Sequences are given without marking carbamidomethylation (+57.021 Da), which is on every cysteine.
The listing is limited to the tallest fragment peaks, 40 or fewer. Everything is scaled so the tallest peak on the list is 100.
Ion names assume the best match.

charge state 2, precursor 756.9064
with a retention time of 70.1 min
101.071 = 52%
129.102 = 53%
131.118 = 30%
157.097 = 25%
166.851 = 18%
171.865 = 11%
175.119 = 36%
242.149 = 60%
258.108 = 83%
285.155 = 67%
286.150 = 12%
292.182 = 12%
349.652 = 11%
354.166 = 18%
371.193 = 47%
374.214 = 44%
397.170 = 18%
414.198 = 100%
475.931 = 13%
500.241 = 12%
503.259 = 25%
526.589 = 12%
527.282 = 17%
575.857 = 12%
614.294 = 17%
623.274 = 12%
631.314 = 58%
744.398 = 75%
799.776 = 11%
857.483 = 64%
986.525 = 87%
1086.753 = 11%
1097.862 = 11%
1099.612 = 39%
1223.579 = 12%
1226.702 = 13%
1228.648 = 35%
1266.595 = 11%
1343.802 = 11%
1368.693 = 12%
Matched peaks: y1+ +R 175.119 | y3+ +AQ 374.214 | y4+ +E 503.259 | y5+ +Q 631.314 | y6+ +L 744.398 | y7+ +L 857.483 | y8+ +E 986.525 | y9+ +L 1099.612 | y10+ +E 1228.648 | b1+ +(+43.01)-L 157.097 | b2+ +Q 285.155 | b3+ +E 414.198 | b4+ +L 527.282 | y2-NH3+ 286.150 | y5-NH3+ 614.294 | b3-NH3+ 397.170 | a1+ 129.102 | internal LQ 242.149 | internal QE 258.108 | internal QEL 371.193 | Q immonium 101.071
Possible identities: {"(+43.01)-LQELELLQEAQR": 0.99}
Mods: carbamylation on the N-terminus | Chemical formula: C64H109N19O23 | Share of listed intensity explained: 80% | Precursor neutral mass: 1511.798 Da

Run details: Organism of origin: Homo sapiens. Experimental condition: clinical group: histologically normal; time: adult; material: monocytes; extract: basic reversed-phase peptide fractionation; method: basic reversed-phase fractionation, LTQ Orbitrap Velos; fraction: 07. The peptides come from proteins digested with trypsin. Ion dissociation was performed by HCD.